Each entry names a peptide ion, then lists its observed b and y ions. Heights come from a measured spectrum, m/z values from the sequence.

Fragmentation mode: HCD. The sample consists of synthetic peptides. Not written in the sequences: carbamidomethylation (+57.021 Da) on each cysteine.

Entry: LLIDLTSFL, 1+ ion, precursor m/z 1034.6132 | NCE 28
227.175  38 b2, 455.286  100 b4, 568.370  25 b5, 580.334  16 y5, 669.418  17 b6
756.450  19 b7, 903.519  69 b8, 921.529  15 y8

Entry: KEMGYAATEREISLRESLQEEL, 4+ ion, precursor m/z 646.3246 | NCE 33
132.102  100 y1, 258.145  15 b2, 261.145  5 y2, 389.185  10 b3, 390.187  5 y3
446.207  5 b4, 609.270  6 b5, 651.323  21 b17+++, 689.018  49 b18+++, 690.335  6 b12++
723.378  5 y12++, 731.704  68 b19+++, 732.038  93 y19+++, 774.718  73 b20+++, 775.718  15 y20+++
790.393  4 b14++, 817.732  37 b21+++, 818.732  10 y21+++, 976.481  5 b17++, 1033.023  62 b18++
1097.052  8 b19++, 1097.553  58 y19++

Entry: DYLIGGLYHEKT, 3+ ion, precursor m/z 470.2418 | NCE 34
120.066  25 y1, 248.160  16 y2, 257.635  3 y4++, 279.098  100 b2, 339.166  7 y5++
377.203  9 y3, 392.182  14 b3, 395.708  5 y6++, 424.219  11 y7++, 452.730  43 y8++
509.272  23 y9++, 514.262  24 y4, 677.325  13 y5, 790.409  3 y6, 847.431  7 y7
904.452  58 y8, 1017.536  4 y9

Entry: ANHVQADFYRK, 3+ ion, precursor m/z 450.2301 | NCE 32
147.113  6 y1, 186.087  9 b2, 211.611  3 b4++, 233.642  5 y3++, 275.640  6 b5++
303.214  18 y2, 307.176  83 y4++, 323.146  64 b3, 364.690  13 y5++, 368.672  1 b7++
400.208  7 y6++, 422.215  40 b4, 464.238  4 y7++, 466.277  100 y3, 513.772  8 y8++
550.273  24 b5, 582.301  21 y9++, 613.346  91 y4, 621.310  8 b6, 639.323  5 y10++
728.373  57 y5, 736.337  15 b7, 799.410  46 y6, 883.406  1 b8, 927.468  25 y7
1026.537  11 y8

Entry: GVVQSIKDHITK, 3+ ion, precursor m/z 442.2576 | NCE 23
147.113  6 y1, 157.097  14 b2, 248.160  3 y2, 256.166  2 b3, 371.216  1 y6++
384.224  2 b4, 471.274  10 y8++, 535.304  19 y9++, 539.306  2 b10++, 584.838  100 y10++
589.830  2 b11++, 613.330  3 y5, 941.541  2 y8

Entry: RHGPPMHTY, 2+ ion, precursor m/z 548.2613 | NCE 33
182.081  10 y1, 224.624  10 b4++, 273.151  10 b5++, 283.129  20 y2, 294.167  22 b2
351.189  14 b3, 407.200  39 b7++, 420.188  11 y3, 457.724  45 b8++, 676.335  100 b6
813.394  28 b7

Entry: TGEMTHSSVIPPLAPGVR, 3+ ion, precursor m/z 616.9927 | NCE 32
159.076  3 b2, 175.119  10 y1, 214.634  1 y4++, 355.221  25 y7++, 403.748  100 y8++
428.262  14 y4, 499.299  12 y5, 612.383  11 y6, 657.266  4 b6, 709.436  46 y7
744.298  5 b7, 759.885  4 b15++, 806.488  41 y8, 831.330  7 b8, 930.399  22 b9
1043.483  22 b10

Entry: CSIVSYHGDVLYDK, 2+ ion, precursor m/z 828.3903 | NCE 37
147.113  66 y1, 262.140  100 y2, 425.203  68 y3, 538.287  33 y4, 637.356  15 y5
752.383  5 y6, 809.404  5 y7, 946.463  9 y8, 1019.425  38 b9, 1118.494  27 b10
1196.558  7 y10, 1231.578  9 b11, 1295.627  6 y11

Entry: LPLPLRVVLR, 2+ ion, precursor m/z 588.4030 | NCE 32
175.119  100 y1, 211.144  55 b2, 324.228  11 b3, 421.281  5 b4, 426.793  26 y7++
483.335  6 y8++, 486.340  7 y4, 531.861  42 y9++, 642.441  5 y5, 852.578  12 y7
888.603  8 b8, 1001.687  51 b9

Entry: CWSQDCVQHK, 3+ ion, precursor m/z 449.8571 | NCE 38
147.113  65 y1, 284.172  100 y2, 336.168  13 y5++, 347.117  51 b2, 393.682  6 y6++
412.230  27 y3, 434.149  31 b3, 511.299  39 y4, 671.329  32 y5, 786.356  55 y6
1001.447  6 y8

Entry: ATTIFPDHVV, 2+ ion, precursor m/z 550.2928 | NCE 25
118.086  14 y1, 173.092  7 b2, 217.155  4 y2, 274.140  10 b3, 354.214  4 y3
357.184  13 y6++, 387.224  17 b4, 464.250  3 y8++, 469.241  8 y4, 491.753  10 b9++
514.774  2 y9++, 534.292  4 b5, 566.293  100 y5, 713.362  73 y6, 826.446  8 y7
927.493  11 y8, 982.499  9 b9